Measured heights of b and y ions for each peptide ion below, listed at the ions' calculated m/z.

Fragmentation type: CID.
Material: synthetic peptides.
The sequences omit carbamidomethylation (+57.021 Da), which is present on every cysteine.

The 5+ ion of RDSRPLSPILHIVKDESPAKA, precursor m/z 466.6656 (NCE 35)
1194.65: 1 (y11) | 1135.66: 1 (b10) | 1057.59: 1 (y10)
986.07: 1 (y18²⁺) | 972.54: 1 (b17²⁺) | 944.50: 2 (y9)
909.49: 1 (b8) | 864.50: 2 (b15²⁺) | 859.50: 1 (y16²⁺)
845.44: 2 (y8) | 812.44: 1 (b7) | 802.95: 2 (y15²⁺)
759.44: 3 (y14²⁺) | 747.42: 1 (b20³⁺) | 742.94: 6 (b13²⁺)
725.41: 1 (b6) | 725.07: 1 (y20³⁺) | 717.34: 4 (y7)
710.91: 1 (y13²⁺) | 693.40: 4 (b12²⁺) | 686.73: 1 (y19³⁺)
681.04: 1 (b18³⁺) | 657.72: 6 (y18³⁺) | 654.37: 8 (y12²⁺)
648.69: 3 (b17³⁺) | 636.86: 14 (b11²⁺) | 619.68: 3 (b16³⁺)
612.32: 1 (b5) | 605.68: 9 (y17³⁺) | 602.31: 4 (y6)
597.83: 23 (y11²⁺) | 576.67: 8 (b15³⁺) | 568.33: 46 (b10²⁺)
538.33: 6 (b14³⁺) | 535.64: 3 (y15³⁺) | 529.30: 51 (y10²⁺)
515.27: 100 (b4) | 511.79: 34 (b9²⁺) | 506.63: 8 (y14³⁺)
495.63: 10 (b13³⁺) | 473.27: 10 (y5) | 455.25: 10 (b8²⁺)
436.58: 8 (y12³⁺) | 424.91: 37 (b11³⁺) | 423.22: 6 (y8²⁺)
406.72: 8 (b7²⁺) | 398.89: 21 (y11³⁺) | 386.24: 16 (y4)
379.22: 2 (b10³⁺) | 363.21: 2 (b6²⁺) | 359.17: 1 (y7²⁺)
359.17: 1 (b3) | 353.20: 2 (y10³⁺) | 341.53: 1 (b9³⁺)
315.51: 1 (y9³⁺) | 306.66: 1 (b5²⁺) | 303.83: 1 (b8³⁺)
301.66: 1 (y6²⁺) | 289.19: 2 (y3) | 282.48: 1 (y8³⁺)
272.14: 28 (b2) | 271.48: 1 (b7³⁺) | 258.14: 4 (b4²⁺)
242.47: 1 (b6³⁺) | 237.14: 2 (y5²⁺) | 218.15: 3 (y2)
204.78: 1 (b5³⁺) | 193.62: 4 (y4²⁺) | 180.09: 1 (b3²⁺)
172.43: 1 (b4³⁺)

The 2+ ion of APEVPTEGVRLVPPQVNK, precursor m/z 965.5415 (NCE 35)
1783.97: 2 (b17) | 1669.93: 4 (b16) | 1632.94: 2 (y15)
1570.86: 1 (b15) | 1533.87: 20 (y14) | 1442.80: 1 (b14)
1436.82: 1 (y13) | 1345.75: 5 (b13) | 1335.77: 4 (y12)
1248.69: 100 (b12) | 1206.73: 10 (y11) | 1149.71: 4 (y10)
1149.63: 4 (b11) | 1050.64: 6 (y9) | 1036.54: 5 (b10)
894.54: 4 (y8) | 892.49: 13 (b17²⁺) | 880.44: 8 (b9)
835.47: 8 (b16²⁺) | 816.98: 8 (y15²⁺) | 781.46: 1 (y7)
781.37: 1 (b8) | 767.44: 23 (y14²⁺) | 724.35: 4 (b7)
682.39: 76 (y6) | 673.38: 2 (b13²⁺) | 668.39: 5 (y12²⁺)
585.34: 6 (y5) | 575.36: 1 (y10²⁺) | 575.32: 1 (b11²⁺)
494.26: 1 (b5) | 488.28: 6 (y4) | 397.21: 7 (b4)
360.22: 5 (y3) | 298.14: 2 (b3)

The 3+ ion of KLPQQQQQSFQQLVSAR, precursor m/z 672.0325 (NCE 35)
1419.73: 1 (y12) | 1341.69: 4 (b11) | 1213.63: 11 (b10)
1163.62: 4 (y10) | 1066.56: 9 (b9) | 1035.56: 25 (y9)
979.53: 15 (b8) | 948.53: 19 (y8) | 943.50: 30 (y16²⁺)
920.49: 14 (b16²⁺) | 886.96: 100 (y15²⁺) | 884.97: 29 (b15²⁺)
851.47: 26 (b7) | 841.45: 65 (b14²⁺) | 838.43: 13 (y14²⁺)
801.46: 46 (y7) | 791.92: 54 (b13²⁺) | 774.40: 22 (y13²⁺)
735.38: 31 (b12²⁺) | 723.41: 17 (b6) | 646.34: 18 (y11²⁺)
607.32: 28 (b10²⁺) | 595.36: 17 (b5) | 545.34: 49 (y5)
533.79: 4 (b9²⁺) | 490.27: 48 (b8²⁺) | 474.77: 10 (y8²⁺)
467.30: 12 (b4) | 432.26: 57 (y4) | 426.24: 7 (b7²⁺)
401.23: 9 (y7²⁺) | 362.21: 5 (b6²⁺) | 339.24: 3 (b3)
337.20: 2 (y6²⁺) | 333.19: 41 (y3) | 298.18: 3 (b5²⁺)
273.17: 2 (y5²⁺) | 246.16: 7 (y2) | 242.19: 15 (b2)
216.63: 1 (y4²⁺)

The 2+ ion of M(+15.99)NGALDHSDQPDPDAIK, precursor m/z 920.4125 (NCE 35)
1693.71: 5 (b16) | 1692.78: 1 (y16) | 1580.63: 3 (b15)
1578.74: 1 (y15) | 1521.72: 1 (y14) | 1509.59: 9 (b14)
1450.68: 5 (y13) | 1394.56: 1 (b13) | 1337.60: 13 (y12)
1297.51: 100 (b12) | 1222.57: 21 (y11) | 1182.48: 1 (b11)
1085.51: 40 (y10) | 1085.43: 40 (b10) | 998.48: 6 (y9)
957.37: 26 (b9) | 883.45: 11 (y8) | 847.36: 16 (b16²⁺)
846.89: 2 (y16²⁺) | 842.35: 6 (b8) | 790.82: 14 (b15²⁺)
789.87: 18 (y15²⁺) | 761.36: 2 (y14²⁺) | 755.39: 35 (y7)
755.31: 35 (b7) | 755.30: 35 (b14²⁺) | 725.84: 2 (y13²⁺)
669.30: 1 (y12²⁺) | 658.34: 3 (y6) | 649.26: 2 (b12²⁺)
618.26: 7 (b6) | 611.79: 2 (y11²⁺) | 543.31: 98 (y5)
543.26: 98 (y10²⁺) | 543.22: 98 (b10²⁺) | 503.23: 1 (b5)
499.74: 1 (y9²⁺) | 479.19: 1 (b9²⁺) | 446.26: 1 (y4)
442.23: 1 (y8²⁺) | 390.14: 3 (b4) | 331.23: 10 (y3)
319.11: 2 (b3) | 262.09: 1 (b2) | 260.20: 1 (y2)

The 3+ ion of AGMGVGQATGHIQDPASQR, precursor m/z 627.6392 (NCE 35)
1323.61: 1 (b14) | 1209.60: 1 (y11) | 1208.58: 1 (b13)
1108.55: 1 (y10) | 1080.53: 1 (b12) | 1051.53: 1 (y9)
967.44: 1 (b11) | 914.47: 1 (y8) | 905.44: 1 (y18²⁺)
876.93: 2 (y17²⁺) | 853.90: 1 (b18²⁺) | 830.38: 1 (b10)
811.41: 38 (y16²⁺) | 801.38: 3 (y7) | 789.87: 1 (b17²⁺)
782.89: 14 (y15²⁺) | 773.36: 1 (b9) | 746.35: 1 (b16²⁺)
733.36: 100 (y14²⁺) | 710.84: 1 (b15²⁺) | 704.85: 8 (y13²⁺)
673.33: 5 (y6) | 672.31: 1 (b8) | 662.31: 7 (b14²⁺)
640.82: 11 (y12²⁺) | 605.30: 10 (y11²⁺) | 604.80: 10 (b13²⁺)
601.28: 2 (b7) | 558.30: 13 (y5) | 554.78: 7 (y10²⁺)
540.77: 1 (b12²⁺) | 526.27: 3 (y9²⁺) | 484.22: 1 (b11²⁺)
473.22: 1 (b6) | 461.25: 1 (y4) | 457.74: 1 (y8²⁺)
416.20: 10 (b5) | 401.20: 1 (y7²⁺) | 390.21: 1 (y3)
337.17: 1 (y6²⁺) | 317.13: 4 (b4) | 303.18: 1 (y2)
279.65: 1 (y5²⁺) | 260.11: 1 (b3) | 231.13: 1 (y4²⁺)

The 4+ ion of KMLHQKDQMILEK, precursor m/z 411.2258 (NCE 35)
1132.60: 1 (y9) | 1004.54: 1 (y8) | 881.47: 1 (b7)
876.45: 1 (y7) | 766.44: 1 (b6) | 761.42: 1 (y6)
748.39: 1 (b12²⁺) | 691.88: 3 (y11²⁺) | 683.87: 10 (b11²⁺)
638.34: 2 (b5) | 635.33: 4 (y10²⁺) | 633.36: 5 (y5)
627.33: 12 (b10²⁺) | 570.79: 25 (b9²⁺) | 566.81: 12 (y9²⁺)
510.29: 4 (b4) | 505.27: 49 (y12³⁺) | 505.27: 49 (b8²⁺)
502.32: 45 (y4) | 499.26: 6 (b12³⁺) | 461.59: 9 (y11³⁺)
456.25: 6 (b11³⁺) | 441.24: 10 (b7²⁺) | 438.73: 1 (y7²⁺)
423.89: 5 (y10³⁺) | 418.55: 3 (b10³⁺) | 389.24: 100 (y3)
383.72: 1 (b6²⁺) | 381.21: 9 (y6²⁺) | 380.86: 9 (b9³⁺)
378.21: 7 (y9³⁺) | 373.23: 2 (b3) | 337.18: 1 (b8³⁺)
319.68: 2 (b5²⁺) | 317.19: 3 (y5²⁺) | 294.49: 1 (b7³⁺)
276.16: 6 (y2) | 260.14: 1 (b2) | 256.15: 7 (b6³⁺)
255.65: 7 (b4²⁺) | 251.67: 5 (y4²⁺) | 213.45: 1 (b5³⁺)
195.12: 4 (y3²⁺) | 187.12: 1 (b3²⁺) | 147.11: 12 (y1)

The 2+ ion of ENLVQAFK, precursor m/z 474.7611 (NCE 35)
819.47: 1 (y7) | 802.41: 2 (b7) | 705.43: 13 (y6)
655.34: 1 (b6) | 592.35: 35 (y5) | 584.30: 1 (b5)
493.28: 100 (y4) | 456.25: 9 (b4) | 410.24: 26 (y7²⁺)
365.22: 41 (y3) | 357.18: 6 (b3) | 296.68: 1 (y5²⁺)
294.18: 16 (y2) | 247.14: 1 (y4²⁺) | 244.09: 4 (b2)
147.11: 5 (y1)

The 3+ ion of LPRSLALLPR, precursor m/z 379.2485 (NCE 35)
864.57: 1 (b8) | 769.49: 1 (y7) | 751.48: 23 (b7)
682.46: 1 (y6) | 638.40: 46 (b6) | 569.38: 12 (y5)
567.36: 14 (b5) | 511.83: 56 (y9²⁺) | 498.34: 54 (y4)
481.31: 1 (b9²⁺) | 463.30: 5 (y8²⁺) | 454.28: 4 (b4)
432.79: 28 (b8²⁺) | 385.26: 56 (y3) | 385.25: 56 (y7²⁺)
367.25: 5 (b3) | 341.73: 7 (y6²⁺) | 319.70: 36 (b6²⁺)
285.19: 10 (y5²⁺) | 284.18: 8 (b5²⁺) | 272.17: 100 (y2)
249.67: 22 (y4²⁺) | 211.14: 1 (b2) | 193.13: 7 (y3²⁺)
184.13: 1 (b3²⁺) | 175.12: 6 (y1) | 136.59: 2 (y2²⁺)